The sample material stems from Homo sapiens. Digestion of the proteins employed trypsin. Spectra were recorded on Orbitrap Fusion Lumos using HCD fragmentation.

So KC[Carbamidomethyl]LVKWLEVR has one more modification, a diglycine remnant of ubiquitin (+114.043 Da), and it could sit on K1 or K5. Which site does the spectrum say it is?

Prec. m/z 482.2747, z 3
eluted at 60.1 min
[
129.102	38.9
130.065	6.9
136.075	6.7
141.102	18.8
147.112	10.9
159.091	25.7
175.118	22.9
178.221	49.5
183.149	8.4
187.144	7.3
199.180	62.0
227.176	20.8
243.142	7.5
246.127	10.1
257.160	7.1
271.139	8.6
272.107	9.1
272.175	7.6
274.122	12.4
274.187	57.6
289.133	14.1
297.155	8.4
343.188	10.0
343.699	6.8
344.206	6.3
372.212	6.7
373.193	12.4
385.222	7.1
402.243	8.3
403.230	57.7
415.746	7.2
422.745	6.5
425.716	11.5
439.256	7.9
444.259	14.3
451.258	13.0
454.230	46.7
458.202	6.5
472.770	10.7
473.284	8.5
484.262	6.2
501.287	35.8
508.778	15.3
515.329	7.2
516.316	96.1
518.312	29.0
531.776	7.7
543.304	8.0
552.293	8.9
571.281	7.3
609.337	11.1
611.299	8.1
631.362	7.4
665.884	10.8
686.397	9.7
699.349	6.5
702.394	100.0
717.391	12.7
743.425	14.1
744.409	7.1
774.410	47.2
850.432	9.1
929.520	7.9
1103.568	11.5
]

The modification lies on K5, hence KC[Carbamidomethyl]LVK[GG]WLEVR. b(2) at 289.133, y(6) 2+ at 472.770 and b(4) at 501.287: consistent with K5, not with K1.

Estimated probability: 99%
Peak assignments: 702.394 -> y(5), 516.316 -> y(4), 403.230 -> y(3), 274.187 -> y(2), 501.287 -> b(4), 159.091 -> imm W, 175.118 -> y(1), 289.133 -> b(2), 743.425 -> b(5), 274.122 -> int C[Carbamidomethyl]L, 373.193 -> int C[Carbamidomethyl]LV, 472.770 -> y(6) 2+, 246.127 -> int C[Carbamidomethyl]L-CO, 343.188 -> y(5)-NH3 2+, 272.107 -> b(2)-NH3, 257.160 -> y(2)-NH3, 385.222 -> y(3)-H2O, 372.212 -> b(5) 2+, 484.262 -> b(4)-NH3